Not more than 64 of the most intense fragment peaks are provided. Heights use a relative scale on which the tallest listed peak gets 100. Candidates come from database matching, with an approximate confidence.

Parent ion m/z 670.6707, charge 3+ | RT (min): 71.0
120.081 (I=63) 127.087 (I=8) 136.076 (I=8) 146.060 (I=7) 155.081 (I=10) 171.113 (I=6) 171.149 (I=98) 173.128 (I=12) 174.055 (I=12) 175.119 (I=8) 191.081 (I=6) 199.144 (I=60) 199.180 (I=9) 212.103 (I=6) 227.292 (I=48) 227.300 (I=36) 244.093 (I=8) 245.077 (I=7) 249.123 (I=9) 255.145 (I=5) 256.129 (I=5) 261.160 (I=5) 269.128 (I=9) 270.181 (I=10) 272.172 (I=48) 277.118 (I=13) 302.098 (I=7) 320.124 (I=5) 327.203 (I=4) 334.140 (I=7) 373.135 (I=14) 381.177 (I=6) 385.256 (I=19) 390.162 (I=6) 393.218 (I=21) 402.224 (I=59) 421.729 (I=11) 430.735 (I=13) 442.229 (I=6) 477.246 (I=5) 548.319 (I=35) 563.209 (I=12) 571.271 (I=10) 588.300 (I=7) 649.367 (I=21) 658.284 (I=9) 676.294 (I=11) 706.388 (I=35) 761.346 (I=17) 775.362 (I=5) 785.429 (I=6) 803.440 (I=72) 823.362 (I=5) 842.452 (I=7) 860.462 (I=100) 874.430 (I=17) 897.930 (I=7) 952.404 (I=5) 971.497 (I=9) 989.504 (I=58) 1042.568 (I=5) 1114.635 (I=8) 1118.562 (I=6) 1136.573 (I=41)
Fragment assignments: 120.08: immonium F | 127.09: GP-CO internal | 136.08: immonium Y | 155.08: GP internal | 171.11: VA internal | 171.15: a_2 | 175.12: y_1 | 199.14: b_2 | 212.10: GPG internal | 244.09: AGD internal | 245.08: DE internal | 249.12: FE-CO internal | 255.15: y_2-NH3 | 256.13: PGT internal | 261.16: LF internal | 270.18: b_3 | 272.17: y_2 | 277.12: FE internal | 302.10: GDE internal | 320.12: EW(kyn) internal | 327.20: b_4 | 334.14: FEG internal | 373.14: AGDE internal | 385.26: y_3 | 393.22: y_7-H2O^2+ | 402.22: y_7^2+ | 421.73: y_8-H2O^2+ | 430.74: y_8^2+ | 442.23: b_5 | 548.32: y_4 | 571.27: b_6 | 649.37: y_5 | 706.39: y_6 | 761.35: b_7 | 785.43: y_7-H2O | 803.44: y_7 | 842.45: y_8-H2O | 860.46: y_8 | 874.43: b_8 | 971.50: y_9-H2O | 989.50: y_9 | 1118.56: y_10-H2O | 1136.57: y_10
Best match: VVAGDEW(kyn)LFEGPGTYIPR
Confidence: probable
Modifications: oxidation to kynurenine on W7
Mass error: +0.4 ppm
Explained intensity: 81%
Backbone bonds with an ion: 16 of 17
Protein: Major vault protein (MVP, Q14764)

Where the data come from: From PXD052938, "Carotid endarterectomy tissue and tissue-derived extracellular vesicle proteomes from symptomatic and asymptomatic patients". The biological source of the sample is Homo sapiens. The digest was prepared with trypsin. The mass spectrometer used was Orbitrap Exploris 480, with HCD as the fragmentation method.